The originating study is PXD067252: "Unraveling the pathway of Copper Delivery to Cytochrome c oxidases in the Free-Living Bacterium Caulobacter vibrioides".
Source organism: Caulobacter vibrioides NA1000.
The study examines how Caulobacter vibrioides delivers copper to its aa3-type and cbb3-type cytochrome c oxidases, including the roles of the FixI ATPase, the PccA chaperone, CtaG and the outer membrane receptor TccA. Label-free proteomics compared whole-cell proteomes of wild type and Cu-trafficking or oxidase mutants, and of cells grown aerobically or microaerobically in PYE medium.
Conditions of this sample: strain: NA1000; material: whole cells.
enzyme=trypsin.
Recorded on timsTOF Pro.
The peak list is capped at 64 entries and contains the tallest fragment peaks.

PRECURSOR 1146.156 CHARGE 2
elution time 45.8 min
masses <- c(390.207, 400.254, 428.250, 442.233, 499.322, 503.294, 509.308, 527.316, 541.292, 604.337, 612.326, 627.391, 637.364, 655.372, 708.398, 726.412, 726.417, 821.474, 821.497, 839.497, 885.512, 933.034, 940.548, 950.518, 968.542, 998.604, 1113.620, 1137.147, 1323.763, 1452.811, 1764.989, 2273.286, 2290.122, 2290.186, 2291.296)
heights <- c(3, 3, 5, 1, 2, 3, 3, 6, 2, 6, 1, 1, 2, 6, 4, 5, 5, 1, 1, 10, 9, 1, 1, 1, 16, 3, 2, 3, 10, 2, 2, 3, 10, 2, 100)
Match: SGLGLVQALEPLDLPAITLGSAR, probability 99%
Modifications: none | Elemental formula: C102H175N27O32 | Calculated mass: 2290.2896 Da | Backbone bonds with an ion: 12 of 22 | Protein: PDZ domain family protein (CCNA_00150, A0A0H3C2W3) | Position in protein: 100-122 | Species: Caulobacter vibrioides | Precursor neutral mass: 2290.297 Da
Annotated peaks: y4 390.207, a5 400.254, b5 428.250, a6 499.322, y5 503.294, b6-H2O 509.308, b6 527.316, y6 604.337, b7-H2O 637.364, b7 655.372, b8-H2O 708.398, b8 726.417, b9-H2O 821.497, b9 839.497, y9 885.512, a10 940.548, b10-H2O 950.518, b10 968.542, y10 998.604, y11 1113.620, precursor-H2O++ 1137.147, y13 1323.763, y14 1452.811, y17 1764.989, precursor 2291.296